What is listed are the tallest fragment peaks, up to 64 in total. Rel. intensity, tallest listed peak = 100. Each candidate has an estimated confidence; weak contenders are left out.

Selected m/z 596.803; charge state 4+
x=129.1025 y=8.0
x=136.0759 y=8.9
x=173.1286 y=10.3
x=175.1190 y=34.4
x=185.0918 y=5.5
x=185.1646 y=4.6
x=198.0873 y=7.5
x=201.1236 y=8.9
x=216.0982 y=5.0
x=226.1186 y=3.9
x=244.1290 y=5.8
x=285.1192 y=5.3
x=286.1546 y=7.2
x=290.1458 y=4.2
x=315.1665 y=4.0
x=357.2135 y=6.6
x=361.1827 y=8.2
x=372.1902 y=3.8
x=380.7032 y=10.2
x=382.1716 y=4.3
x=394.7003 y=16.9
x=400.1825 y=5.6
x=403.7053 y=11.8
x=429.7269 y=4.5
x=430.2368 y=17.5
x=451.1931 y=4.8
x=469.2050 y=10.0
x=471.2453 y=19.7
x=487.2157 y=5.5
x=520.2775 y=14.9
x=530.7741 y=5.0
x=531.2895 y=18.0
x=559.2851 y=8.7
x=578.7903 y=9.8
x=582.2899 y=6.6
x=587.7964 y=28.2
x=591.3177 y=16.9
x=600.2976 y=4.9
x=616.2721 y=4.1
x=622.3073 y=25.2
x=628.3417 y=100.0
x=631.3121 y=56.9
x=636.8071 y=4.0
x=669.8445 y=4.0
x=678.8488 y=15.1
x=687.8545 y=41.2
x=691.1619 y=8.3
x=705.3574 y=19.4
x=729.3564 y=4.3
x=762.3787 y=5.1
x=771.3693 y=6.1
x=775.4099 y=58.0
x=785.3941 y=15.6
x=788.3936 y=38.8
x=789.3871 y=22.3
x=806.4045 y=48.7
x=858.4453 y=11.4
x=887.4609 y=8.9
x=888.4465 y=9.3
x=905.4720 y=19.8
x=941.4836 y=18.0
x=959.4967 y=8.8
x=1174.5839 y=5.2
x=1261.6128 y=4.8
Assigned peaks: -
Putative peptide: none found

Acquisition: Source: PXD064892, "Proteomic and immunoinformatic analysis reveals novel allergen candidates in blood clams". Proteins were proteolysed with trypsin. Acquisition was done on Orbitrap Exploris 240.